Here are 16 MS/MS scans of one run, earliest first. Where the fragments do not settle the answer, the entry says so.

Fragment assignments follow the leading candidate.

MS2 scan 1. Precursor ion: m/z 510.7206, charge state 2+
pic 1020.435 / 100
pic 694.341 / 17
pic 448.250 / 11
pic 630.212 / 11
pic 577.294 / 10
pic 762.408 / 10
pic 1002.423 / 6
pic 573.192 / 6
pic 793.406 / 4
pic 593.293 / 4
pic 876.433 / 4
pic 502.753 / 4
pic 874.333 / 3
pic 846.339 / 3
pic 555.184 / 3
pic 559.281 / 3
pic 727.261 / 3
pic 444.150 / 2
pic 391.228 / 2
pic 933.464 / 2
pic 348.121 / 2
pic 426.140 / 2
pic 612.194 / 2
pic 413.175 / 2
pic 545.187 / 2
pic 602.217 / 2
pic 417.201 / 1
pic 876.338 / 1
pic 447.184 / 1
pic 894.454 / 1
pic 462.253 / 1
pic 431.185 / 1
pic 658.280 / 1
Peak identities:
  391.228 y3 +PFK
  448.250 y4 +G
  577.294 y5 +E
  762.408 y7 +GK
  444.150 b4
  573.192 b5 +E
  630.212 b6 +G
  727.261 b7 +P
  874.333 b8 +F
  559.281 y5-H2O
  426.140 b4-H2O
  555.184 b5-H2O
  612.194 b6-H2O
  602.217 a6
  846.339 a8
  1020.435 p
  431.185 internal-EGPF
Match: C(+39.99)DGKEGPFK
Confidence: 0.75

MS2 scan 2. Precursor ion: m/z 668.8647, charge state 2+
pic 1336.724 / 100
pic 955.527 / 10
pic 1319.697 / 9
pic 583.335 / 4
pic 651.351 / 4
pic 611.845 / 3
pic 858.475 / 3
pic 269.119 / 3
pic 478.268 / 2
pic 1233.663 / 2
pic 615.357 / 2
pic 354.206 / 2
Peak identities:
  615.357 y5
  858.475 y7 +DK
  955.527 y8 +P
  478.268 y8²⁺
  583.335 y10²⁺ +PL
  611.845 y11²⁺ +G
  1336.724 p
Match: NGPLPDKLQQAR
Confidence: 0.90

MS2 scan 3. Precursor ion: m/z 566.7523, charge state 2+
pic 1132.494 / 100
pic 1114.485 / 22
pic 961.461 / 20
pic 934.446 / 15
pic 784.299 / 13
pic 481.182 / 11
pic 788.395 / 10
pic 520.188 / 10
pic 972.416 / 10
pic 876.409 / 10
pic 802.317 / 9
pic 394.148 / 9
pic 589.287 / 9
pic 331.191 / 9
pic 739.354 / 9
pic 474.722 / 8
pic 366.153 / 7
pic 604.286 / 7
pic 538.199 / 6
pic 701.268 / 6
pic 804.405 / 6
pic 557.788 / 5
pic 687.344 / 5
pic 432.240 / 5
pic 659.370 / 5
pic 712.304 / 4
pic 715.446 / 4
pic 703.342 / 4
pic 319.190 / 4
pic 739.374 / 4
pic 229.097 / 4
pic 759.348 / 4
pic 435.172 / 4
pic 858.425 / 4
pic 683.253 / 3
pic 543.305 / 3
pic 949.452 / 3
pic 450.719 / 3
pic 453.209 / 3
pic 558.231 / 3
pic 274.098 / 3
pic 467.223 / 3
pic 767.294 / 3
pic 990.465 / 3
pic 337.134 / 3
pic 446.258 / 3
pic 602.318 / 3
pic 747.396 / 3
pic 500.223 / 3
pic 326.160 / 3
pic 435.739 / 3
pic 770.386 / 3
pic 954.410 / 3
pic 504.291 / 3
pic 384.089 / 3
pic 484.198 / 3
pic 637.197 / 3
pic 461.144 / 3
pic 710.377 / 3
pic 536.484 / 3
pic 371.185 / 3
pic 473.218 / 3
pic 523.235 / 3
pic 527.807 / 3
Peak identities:
  331.191 y3 +PSK
  432.240 y4 +T
  739.354 y7 +SGY
  876.409 y8 +H
  394.148 b3 +C(+39.99)IH
  481.182 b4 +S
  538.199 b5 +G
  701.268 b6 +Y
  802.317 b7 +T
  520.188 b5-H2O
  683.253 b6-H2O
  784.299 b7-H2O
  229.097 a2
  366.153 a3
  558.231 p-NH3²⁺
  1132.494 p
Match: C(+39.99)IHSGYTPSK
Confidence: 0.35
Other possibilities: C(+39.99)LHSGYTPSK (0.35)
These differ only by I and L, which have the same mass.

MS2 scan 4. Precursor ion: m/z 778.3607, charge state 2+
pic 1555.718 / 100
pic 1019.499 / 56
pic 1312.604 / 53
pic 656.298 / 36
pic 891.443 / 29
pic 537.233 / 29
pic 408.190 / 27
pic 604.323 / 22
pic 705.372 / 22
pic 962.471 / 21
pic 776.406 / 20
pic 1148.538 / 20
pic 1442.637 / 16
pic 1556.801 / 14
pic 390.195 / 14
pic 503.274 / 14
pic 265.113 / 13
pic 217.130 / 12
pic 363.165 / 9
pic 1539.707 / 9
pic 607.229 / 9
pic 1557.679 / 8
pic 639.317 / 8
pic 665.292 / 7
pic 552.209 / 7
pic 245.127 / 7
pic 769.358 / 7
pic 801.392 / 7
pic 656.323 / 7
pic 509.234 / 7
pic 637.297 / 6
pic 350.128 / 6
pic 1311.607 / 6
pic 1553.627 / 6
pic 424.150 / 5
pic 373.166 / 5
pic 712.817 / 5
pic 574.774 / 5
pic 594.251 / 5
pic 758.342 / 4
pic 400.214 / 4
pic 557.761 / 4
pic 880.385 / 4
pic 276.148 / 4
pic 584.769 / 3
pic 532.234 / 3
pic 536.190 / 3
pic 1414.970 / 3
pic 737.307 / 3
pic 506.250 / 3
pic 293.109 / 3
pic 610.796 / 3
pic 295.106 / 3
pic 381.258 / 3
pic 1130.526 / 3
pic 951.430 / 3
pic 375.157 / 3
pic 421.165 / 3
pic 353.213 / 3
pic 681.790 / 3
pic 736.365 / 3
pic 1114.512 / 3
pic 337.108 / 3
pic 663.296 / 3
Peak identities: no ion series assigned
Match: unassigned

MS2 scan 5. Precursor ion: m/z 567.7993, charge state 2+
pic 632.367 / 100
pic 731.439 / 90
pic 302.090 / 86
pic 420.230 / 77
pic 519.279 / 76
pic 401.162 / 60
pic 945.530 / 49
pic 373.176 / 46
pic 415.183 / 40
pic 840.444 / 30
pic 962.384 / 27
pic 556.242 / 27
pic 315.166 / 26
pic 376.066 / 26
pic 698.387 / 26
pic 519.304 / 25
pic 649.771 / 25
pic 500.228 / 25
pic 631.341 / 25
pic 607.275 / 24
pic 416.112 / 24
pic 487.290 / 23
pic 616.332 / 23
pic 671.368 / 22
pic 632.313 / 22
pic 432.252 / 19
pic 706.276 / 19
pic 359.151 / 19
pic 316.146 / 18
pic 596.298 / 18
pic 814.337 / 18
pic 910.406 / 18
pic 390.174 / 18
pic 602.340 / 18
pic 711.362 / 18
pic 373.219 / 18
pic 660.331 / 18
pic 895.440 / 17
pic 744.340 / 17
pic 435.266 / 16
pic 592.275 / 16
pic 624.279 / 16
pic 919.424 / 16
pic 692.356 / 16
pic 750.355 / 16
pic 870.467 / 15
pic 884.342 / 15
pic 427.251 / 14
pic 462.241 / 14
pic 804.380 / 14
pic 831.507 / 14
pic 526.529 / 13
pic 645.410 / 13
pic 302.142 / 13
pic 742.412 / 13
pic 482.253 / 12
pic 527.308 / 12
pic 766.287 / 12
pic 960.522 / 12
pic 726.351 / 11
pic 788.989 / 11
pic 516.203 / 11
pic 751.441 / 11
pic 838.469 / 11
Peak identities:
  432.252 y4
  519.279 y5 +S
  632.367 y6 +I
  731.439 y7 +V
  945.530 y9 +DV
  302.090 b3 +DAD
  401.162 b4 +V
  500.228 b5 +V
  870.467 b9
  302.142 y3-NH3
  427.251 internal-DVVI
Match: DADVVISIGSR at M+3
Confidence: 0.90

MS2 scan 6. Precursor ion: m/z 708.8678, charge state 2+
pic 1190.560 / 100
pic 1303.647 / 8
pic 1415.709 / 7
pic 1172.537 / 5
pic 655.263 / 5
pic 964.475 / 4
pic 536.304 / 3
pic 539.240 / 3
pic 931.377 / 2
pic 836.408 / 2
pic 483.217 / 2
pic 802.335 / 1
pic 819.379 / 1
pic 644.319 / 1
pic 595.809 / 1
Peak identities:
  536.304 y4
  836.408 y7 +QGD
  964.475 y8 +Q
  1190.560 y10 +PE
  1303.647 y11 +L
  819.379 y7-NH3
  1172.537 y10-H2O
  483.217 internal-PEQQ
  655.263 internal-PEQQGD
Match: ILPEQQGDFEKL
Confidence: 0.90

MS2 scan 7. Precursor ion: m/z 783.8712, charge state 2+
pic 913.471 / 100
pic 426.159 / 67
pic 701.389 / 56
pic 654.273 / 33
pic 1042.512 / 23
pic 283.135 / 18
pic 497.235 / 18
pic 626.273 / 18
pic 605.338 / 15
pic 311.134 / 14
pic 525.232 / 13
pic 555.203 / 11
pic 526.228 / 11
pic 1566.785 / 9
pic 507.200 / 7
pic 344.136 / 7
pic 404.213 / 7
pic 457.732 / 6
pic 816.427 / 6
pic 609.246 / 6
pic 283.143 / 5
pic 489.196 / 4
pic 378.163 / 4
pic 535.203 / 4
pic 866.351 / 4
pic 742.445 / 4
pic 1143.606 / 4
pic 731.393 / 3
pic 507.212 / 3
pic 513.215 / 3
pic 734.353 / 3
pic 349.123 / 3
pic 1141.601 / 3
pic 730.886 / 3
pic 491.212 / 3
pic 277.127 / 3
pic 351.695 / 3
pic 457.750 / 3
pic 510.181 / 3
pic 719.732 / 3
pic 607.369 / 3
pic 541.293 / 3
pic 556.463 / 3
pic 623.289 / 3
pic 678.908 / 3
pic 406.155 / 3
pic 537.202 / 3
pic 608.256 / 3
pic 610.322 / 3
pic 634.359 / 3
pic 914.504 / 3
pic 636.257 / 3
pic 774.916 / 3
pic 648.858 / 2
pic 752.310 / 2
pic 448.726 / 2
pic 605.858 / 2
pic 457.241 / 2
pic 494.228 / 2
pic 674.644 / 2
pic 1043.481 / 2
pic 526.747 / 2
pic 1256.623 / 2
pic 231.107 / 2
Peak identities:
  701.389 y7
  816.427 y8 +D
  913.471 y9 +P
  457.241 y9²⁺
  1042.512 y10 +E
  1141.601 y11 +V
  1256.623 y12 +D
  311.134 b2 +FY
  426.159 b3 +D
  525.232 b4 +V
  654.273 b5 +E
  866.351 b7 +PD
  448.726 y9-NH3²⁺
  636.257 b5-H2O
  283.143 a2
  497.235 a4
  378.163 internal-YDV
Match: FYDVEPDPSLASAR
Confidence: 0.90

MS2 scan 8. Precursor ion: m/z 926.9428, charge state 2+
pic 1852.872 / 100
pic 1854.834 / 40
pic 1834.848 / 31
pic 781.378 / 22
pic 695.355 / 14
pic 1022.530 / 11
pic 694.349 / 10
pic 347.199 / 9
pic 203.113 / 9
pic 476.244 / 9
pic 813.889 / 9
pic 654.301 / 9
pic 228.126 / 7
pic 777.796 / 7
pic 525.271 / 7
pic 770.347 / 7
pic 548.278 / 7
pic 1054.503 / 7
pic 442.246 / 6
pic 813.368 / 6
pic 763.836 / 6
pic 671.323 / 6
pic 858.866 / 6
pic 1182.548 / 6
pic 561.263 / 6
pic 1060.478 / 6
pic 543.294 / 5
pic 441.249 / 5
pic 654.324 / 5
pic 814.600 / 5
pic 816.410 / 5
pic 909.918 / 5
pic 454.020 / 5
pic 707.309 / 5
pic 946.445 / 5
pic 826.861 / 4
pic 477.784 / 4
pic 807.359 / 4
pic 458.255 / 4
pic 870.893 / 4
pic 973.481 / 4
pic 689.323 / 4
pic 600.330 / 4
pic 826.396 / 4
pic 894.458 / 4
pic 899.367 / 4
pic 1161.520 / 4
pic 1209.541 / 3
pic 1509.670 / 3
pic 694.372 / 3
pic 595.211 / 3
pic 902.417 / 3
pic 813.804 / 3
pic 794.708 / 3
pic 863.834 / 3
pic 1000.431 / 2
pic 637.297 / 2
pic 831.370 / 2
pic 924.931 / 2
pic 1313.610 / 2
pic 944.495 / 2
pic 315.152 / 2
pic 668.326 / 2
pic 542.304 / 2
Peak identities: no ion series assigned
Match: no reliable match

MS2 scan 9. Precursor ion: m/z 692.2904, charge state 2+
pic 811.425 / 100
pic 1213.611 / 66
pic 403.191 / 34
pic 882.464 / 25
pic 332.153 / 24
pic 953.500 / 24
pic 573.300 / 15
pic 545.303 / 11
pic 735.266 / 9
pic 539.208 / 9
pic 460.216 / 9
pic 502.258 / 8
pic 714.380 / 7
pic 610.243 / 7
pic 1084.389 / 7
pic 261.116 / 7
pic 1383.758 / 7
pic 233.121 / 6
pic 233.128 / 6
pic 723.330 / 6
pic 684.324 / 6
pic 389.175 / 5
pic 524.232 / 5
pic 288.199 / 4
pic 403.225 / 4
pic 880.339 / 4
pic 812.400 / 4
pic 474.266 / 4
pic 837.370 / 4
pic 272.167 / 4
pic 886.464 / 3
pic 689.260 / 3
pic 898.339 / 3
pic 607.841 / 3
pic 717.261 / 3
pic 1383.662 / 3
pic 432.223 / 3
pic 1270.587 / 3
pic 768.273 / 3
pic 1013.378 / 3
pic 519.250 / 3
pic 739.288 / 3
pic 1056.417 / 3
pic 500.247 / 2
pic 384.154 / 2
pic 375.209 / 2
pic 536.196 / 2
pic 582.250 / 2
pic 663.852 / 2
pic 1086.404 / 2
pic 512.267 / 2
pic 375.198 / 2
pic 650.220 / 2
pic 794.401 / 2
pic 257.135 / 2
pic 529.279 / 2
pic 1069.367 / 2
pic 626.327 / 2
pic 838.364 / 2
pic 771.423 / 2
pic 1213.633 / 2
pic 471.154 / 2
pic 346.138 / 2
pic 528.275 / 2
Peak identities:
  735.266 b6
  898.339 b7 +Y
  1013.378 b8 +D
  1084.389 b9 +A
  717.261 b6-H2O
  880.339 b7-H2O
Match: EAC(+57.02)NPYYDALPA
Confidence: 0.50

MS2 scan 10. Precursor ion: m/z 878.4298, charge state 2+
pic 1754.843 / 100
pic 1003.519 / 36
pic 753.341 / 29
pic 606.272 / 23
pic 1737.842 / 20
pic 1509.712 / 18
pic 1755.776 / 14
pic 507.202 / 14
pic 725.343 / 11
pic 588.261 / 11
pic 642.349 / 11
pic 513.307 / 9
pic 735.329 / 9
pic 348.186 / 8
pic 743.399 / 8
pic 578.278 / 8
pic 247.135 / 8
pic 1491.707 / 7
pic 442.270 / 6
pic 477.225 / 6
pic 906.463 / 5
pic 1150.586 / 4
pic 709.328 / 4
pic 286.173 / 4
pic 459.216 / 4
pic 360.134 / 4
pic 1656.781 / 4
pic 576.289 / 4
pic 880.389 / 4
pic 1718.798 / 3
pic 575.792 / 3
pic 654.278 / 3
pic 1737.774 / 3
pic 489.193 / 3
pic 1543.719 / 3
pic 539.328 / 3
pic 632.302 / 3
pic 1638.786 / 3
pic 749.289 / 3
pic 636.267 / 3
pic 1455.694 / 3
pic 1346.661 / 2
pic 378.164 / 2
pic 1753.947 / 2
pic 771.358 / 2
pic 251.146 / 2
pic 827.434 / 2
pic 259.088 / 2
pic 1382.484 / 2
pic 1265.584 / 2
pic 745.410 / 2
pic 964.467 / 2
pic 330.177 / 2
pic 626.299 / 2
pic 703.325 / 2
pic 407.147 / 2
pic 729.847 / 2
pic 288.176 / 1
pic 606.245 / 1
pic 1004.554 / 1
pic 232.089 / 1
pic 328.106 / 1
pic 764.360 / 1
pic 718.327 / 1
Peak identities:
  286.173 y3 +PAV
  442.270 y4 +R
  513.307 y5 +A
  642.349 y6 +E
  743.399 y7 +T
  906.463 y8 +Y
  1003.519 y9 +P
  1150.586 y10 +F
  575.792 y10²⁺
  1509.712 y13 +TEE
  1656.781 y14 +F
  348.186 b3 +VFT
  477.225 b4 +E
  606.272 b5 +E
  753.341 b6 +F
  1638.786 b14
  1491.707 y13-H2O
  330.177 b3-H2O
  459.216 b4-H2O
  588.261 b5-H2O
  735.329 b6-H2O
  578.278 a5
  725.343 a6
  259.088 internal-EE
  378.164 internal-FTE
  507.202 internal-FTEE
  576.289 y10²⁺ M+1
Match: VFTEEFPYTEARPAV
Confidence: 0.99

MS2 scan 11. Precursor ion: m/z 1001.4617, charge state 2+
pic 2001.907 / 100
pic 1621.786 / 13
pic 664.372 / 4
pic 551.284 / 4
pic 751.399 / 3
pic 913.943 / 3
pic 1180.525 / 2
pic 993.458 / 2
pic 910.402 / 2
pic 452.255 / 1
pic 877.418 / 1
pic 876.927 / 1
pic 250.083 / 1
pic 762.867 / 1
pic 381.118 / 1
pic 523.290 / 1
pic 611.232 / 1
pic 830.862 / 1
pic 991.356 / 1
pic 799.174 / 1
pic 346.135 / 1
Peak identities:
  250.083 y2 +AC(+57.02)
  381.118 y3 +M
  991.356 y9
  551.284 b6
  664.372 b7 +L
  751.399 b8 +S
  1621.786 b16
  876.927 b17²⁺ +M
  523.290 a6
  2001.907 p
Match: ALASHALSIFGDHSDVMAC(+57.02)
Confidence: 0.90

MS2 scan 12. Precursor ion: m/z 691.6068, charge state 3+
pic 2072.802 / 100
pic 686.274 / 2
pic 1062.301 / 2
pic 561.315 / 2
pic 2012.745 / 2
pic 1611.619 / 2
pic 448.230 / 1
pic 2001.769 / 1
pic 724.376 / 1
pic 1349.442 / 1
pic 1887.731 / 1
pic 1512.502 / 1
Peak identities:
  448.230 y4
  561.315 y5 +L
  724.376 y6 +Y
  1611.619 y14
  1887.731 y16 +FE
  2001.769 y17 +N
  1062.301 b9
  1349.442 b12 +VGM
  1512.502 b13 +Y
  2072.802 p
Match: ANFEGEC(+57.02)SEVGMYLAMAR with a calcium ion in place of two protons (+37.947 Da) (unlocalised)
Confidence: 0.40

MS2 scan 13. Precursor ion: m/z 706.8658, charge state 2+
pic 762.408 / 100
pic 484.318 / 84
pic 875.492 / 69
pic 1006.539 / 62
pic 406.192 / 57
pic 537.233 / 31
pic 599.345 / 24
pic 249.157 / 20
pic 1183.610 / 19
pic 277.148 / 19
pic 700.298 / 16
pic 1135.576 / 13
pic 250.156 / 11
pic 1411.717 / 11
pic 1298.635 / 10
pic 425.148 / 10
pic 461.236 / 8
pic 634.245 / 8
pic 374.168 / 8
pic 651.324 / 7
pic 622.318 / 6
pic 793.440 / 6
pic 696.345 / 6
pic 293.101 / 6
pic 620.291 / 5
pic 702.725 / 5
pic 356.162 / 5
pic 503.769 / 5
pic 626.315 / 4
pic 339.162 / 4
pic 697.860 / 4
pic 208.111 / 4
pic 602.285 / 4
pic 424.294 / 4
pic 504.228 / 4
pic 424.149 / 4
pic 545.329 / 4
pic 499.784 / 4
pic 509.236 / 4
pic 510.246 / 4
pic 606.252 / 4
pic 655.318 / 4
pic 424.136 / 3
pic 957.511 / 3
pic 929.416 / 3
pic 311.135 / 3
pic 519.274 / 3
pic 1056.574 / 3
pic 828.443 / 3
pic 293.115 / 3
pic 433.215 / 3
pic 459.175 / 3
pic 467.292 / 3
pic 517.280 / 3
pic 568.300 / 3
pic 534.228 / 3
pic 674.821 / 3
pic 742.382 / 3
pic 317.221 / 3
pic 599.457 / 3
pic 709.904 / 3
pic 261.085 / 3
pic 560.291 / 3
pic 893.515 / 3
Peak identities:
  484.318 y4
  599.345 y5 +D
  762.408 y6 +Y
  875.492 y7 +I
  1006.539 y8 +M
  503.769 y8²⁺
  1135.576 y9 +E
  1298.635 y10 +Y
  277.148 b2 +LY
  406.192 b3 +E
  537.233 b4 +M
  467.292 y4-NH3
  249.157 a2
  509.236 a4
  1411.717 p
  424.149 internal-YEM
Match: LYEMIYDPLVR at M+1
Confidence: 0.99

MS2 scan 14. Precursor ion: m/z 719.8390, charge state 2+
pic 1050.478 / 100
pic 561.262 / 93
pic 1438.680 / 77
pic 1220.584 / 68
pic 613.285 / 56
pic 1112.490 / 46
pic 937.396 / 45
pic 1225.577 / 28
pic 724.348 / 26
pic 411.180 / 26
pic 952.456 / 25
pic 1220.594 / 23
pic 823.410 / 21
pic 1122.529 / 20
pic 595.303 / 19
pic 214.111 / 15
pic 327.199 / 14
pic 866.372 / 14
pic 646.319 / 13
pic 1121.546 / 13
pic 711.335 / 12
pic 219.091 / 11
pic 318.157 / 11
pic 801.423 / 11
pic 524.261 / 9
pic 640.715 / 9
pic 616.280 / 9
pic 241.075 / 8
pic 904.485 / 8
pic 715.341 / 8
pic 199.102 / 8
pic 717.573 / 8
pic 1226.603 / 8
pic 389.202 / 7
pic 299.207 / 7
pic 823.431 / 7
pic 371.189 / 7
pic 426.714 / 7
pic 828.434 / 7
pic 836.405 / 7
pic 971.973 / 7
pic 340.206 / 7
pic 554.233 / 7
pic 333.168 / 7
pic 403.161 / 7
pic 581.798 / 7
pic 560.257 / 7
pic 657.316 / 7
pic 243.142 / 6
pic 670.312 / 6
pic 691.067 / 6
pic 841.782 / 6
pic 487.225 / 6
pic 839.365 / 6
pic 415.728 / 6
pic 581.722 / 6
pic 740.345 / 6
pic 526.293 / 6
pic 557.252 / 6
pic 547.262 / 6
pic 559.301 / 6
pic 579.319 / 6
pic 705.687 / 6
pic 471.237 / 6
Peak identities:
  389.202 y4
  724.348 y7 +E(+21.98)AI
  823.410 y8 +V
  952.456 y9 +E
  1112.490 y10 +C(+57.02)
  1225.577 y11 +L
  327.199 b3 +NVL
  487.225 b4 +C(+57.02)
  616.280 b5 +E
  715.341 b6 +V
  866.372 b7 +E(+21.98)
  937.396 b8 +A
  1050.478 b9 +I
  1121.546 b10 +A
  1220.594 b11 +V
  371.189 y4-H2O
  299.207 a3
  711.335 p-NH3²⁺
  1438.680 p
  403.161 internal-LC(+57.02)E
Match: NVLC(+57.02)EVEAIAVAE with a sodium ion in place of a proton (+21.982 Da) (unlocalised)
Confidence: 0.90

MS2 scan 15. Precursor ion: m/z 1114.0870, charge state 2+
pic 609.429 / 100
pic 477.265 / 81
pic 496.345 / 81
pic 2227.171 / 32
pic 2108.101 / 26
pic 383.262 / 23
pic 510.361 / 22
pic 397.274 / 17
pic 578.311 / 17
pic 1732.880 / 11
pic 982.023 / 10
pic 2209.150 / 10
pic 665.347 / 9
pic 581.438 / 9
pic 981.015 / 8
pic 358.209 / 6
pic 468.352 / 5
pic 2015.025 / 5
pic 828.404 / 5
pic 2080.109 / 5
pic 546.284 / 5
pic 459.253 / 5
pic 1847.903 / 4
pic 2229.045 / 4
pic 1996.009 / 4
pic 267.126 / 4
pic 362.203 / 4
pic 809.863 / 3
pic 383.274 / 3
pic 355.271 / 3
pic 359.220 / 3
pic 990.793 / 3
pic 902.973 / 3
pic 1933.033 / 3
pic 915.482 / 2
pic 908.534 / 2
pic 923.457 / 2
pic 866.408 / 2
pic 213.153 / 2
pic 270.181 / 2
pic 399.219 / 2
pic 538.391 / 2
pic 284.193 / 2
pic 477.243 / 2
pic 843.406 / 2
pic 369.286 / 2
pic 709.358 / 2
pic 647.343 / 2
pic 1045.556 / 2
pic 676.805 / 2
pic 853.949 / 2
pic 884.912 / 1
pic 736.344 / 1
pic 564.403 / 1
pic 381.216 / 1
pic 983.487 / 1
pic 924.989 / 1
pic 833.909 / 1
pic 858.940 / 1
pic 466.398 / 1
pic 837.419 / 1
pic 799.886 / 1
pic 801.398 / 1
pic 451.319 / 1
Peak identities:
  267.126 y2 +FT
  477.265 y4 +PL
  578.311 y5 +T
  665.347 y6 +S
  828.404 y7 +Y
  809.863 y14²⁺
  866.408 y15²⁺ +L
  2015.025 y18 +VAL
  383.262 b4
  496.345 b5 +L
  609.429 b6 +L
  908.534 b9 +PDS
  981.015 b18²⁺
  2108.101 b19 +F
  362.203 y3-H2O
  459.253 y4-H2O
  647.343 y6-H2O
  1732.880 b16-H2O
  915.482 b17-H2O²⁺
  1045.556 b19-H2O²⁺
  468.352 a5
  581.438 a6
  284.193 internal-IVA
  358.209 internal-PLF
  397.274 internal-IVAL
  399.219 internal-STPL
Match: VIVALLPDSGDRYYSTPLFT
Confidence: 0.99

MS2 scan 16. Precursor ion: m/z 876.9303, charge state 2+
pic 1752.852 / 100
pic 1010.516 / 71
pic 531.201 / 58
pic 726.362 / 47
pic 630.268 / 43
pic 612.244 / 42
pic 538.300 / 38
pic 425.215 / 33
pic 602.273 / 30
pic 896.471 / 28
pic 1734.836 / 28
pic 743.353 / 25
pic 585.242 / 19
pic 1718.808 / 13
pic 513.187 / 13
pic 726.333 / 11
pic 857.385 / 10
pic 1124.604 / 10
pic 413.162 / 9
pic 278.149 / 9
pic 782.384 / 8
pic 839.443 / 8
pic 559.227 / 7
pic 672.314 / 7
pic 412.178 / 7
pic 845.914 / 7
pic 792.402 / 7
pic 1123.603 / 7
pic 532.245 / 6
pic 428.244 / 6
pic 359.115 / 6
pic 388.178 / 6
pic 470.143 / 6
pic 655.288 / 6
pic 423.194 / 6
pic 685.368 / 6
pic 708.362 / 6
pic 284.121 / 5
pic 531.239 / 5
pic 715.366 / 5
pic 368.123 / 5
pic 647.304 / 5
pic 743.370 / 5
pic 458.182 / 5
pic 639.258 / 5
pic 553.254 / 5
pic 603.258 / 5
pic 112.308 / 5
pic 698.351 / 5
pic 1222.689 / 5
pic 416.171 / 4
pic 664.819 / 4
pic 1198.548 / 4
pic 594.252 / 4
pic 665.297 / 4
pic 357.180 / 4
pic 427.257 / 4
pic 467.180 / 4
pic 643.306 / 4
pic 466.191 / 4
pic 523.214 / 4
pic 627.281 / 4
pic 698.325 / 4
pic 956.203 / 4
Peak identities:
  278.149 y2 +MK
  425.215 y3 +F
  538.300 y4 +L
  726.362 y6 +GM
  839.443 y7 +L
  896.471 y8 +G
  1010.516 y9 +N
  1123.603 y10 +L
  1222.689 y11 +V
  416.171 b4
  531.201 b5 +D
  630.268 b6 +V
  743.353 b7 +L
  857.385 b8 +N
  782.384 y14-NH3²⁺
  284.121 b3-H2O
  513.187 b5-H2O
  726.333 b7-NH3
  1198.548 b12-NH3
  388.178 a4
  602.273 a6
  1752.852 p
  359.115 internal-END
  458.182 internal-ENDV
Match: ATENDVLNGLGMLFMK
Confidence: 0.99

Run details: The proteins were cleaved with trypsin.